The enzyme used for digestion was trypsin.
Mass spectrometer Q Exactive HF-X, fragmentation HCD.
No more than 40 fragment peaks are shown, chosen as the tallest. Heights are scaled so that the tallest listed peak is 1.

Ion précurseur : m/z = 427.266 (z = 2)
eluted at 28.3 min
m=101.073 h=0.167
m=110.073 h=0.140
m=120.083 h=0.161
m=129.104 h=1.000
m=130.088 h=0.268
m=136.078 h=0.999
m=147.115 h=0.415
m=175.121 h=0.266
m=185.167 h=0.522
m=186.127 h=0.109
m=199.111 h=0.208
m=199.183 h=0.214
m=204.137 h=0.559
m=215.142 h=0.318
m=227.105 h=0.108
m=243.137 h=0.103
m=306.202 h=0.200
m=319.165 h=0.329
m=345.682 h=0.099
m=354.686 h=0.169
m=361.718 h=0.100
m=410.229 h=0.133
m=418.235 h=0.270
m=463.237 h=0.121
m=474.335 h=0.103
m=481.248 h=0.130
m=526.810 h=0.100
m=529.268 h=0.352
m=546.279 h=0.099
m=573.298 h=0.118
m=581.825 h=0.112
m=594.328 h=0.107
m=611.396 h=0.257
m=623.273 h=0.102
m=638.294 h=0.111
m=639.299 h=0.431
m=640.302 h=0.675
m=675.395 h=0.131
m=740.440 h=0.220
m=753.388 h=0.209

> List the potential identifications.
IEHTIIK
Est. probability: 99%

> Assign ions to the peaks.
110.073: imm. H
129.104: y1-H2O
130.088: y1-NH3
147.115: y1
215.142: a2
243.137: b2
306.202: y5²⁺
361.718: y6-H2O²⁺
463.237: b4-H2O
474.335: y4
481.248: b4
594.328: b5
611.396: y5
740.440: y6

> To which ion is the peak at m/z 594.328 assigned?
You are looking at b5 at m/z 594.328, which corresponds to the first 5 residues (IEHTI), charge 1+.

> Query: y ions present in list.
y1, y4, y5 and y6.

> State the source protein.
Uncharacterized protein (RAK27_00525, A0AAW9JUH6, Carnobacterium maltaromaticum), residues 15 to 21; it is shared, with other genes numbering 2.

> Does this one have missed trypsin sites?
Missed cleavages: none.